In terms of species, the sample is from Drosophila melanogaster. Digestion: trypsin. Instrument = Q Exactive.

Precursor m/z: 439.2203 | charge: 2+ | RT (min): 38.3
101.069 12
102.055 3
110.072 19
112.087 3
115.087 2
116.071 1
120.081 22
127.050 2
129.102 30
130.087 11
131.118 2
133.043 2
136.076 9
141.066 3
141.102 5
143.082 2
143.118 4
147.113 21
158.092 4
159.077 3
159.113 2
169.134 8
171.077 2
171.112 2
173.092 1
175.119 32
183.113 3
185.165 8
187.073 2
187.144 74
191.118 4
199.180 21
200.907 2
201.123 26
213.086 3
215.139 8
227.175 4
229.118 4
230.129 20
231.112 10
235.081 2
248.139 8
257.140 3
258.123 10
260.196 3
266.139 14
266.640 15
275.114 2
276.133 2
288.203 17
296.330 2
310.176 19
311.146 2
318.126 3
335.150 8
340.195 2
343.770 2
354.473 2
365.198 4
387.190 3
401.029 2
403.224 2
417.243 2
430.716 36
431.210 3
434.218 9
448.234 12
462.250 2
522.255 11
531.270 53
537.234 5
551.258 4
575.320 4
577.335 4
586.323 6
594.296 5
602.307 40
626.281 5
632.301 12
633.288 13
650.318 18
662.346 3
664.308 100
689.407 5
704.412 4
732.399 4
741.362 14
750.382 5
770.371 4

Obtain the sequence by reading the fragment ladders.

The precursor has m/z 439.2203 and charge 2+, which gives a neutral mass of 876.426 Da.

The y-ion series, read from the C-terminus, with a start of 19.018 (water plus a proton):
y1 175.119: +156.101 = R
y2 335.150: +160.031 = C(+57.02)
y3 434.218: +99.068 = V
y4 531.270: +97.052 = P
y5 602.307: +71.037 = A
Subtract the last y ion from the whole peptide (MH+): 275.13 = possibly F + Q, or K + M(+15.99)

Reading, N- to C-terminus: <275.13>APVC[+57.0215]R (unresolved stretches are given as masses).

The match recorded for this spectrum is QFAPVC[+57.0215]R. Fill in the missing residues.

QF accounts for the 275.13 gap (calc. 275.127).
Whole peptide: calculated 876.428 Da, measured 876.426.

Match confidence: confident
Peak annotations: y4 (531.270); y5 (602.307); y1 (175.119); imm F (120.081); y4^2 (266.139); a1 (101.069); b2-H2O (258.123); y3 (434.218); a2 (248.139); y2 (335.150); y1-NH3 (158.092); imm R-NH3 (112.087); y2-NH3 (318.126); imm C(cam) (133.043); b2 (276.133)